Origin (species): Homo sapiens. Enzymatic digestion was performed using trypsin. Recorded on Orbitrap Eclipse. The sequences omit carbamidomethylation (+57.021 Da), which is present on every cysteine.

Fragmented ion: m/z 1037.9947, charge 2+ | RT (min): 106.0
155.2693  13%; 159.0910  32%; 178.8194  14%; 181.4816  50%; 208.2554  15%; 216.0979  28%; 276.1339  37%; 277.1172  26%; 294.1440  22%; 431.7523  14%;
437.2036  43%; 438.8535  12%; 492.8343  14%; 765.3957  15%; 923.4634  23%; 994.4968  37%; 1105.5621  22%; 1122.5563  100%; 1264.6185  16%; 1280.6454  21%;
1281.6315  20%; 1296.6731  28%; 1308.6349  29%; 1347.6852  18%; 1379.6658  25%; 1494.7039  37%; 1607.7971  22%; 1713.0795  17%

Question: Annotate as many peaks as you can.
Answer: 1122.5563 -> b(11), 1494.7039 -> b(14), 994.4968 -> b(10), 276.1339 -> y(2)-H2O, 159.0910 -> immonium W, 1308.6349 -> b(12), 216.0979 -> internal-SQ, 277.1172 -> y(2)-NH3, 1379.6658 -> b(13), 923.4634 -> b(9), 294.1440 -> y(2), 1607.7971 -> b(15), 1280.6454 -> a(12), 765.3957 -> b(7)

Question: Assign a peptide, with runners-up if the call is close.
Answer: AVTLHDQGTAQWADLSSQF
Estimated probability: 0.99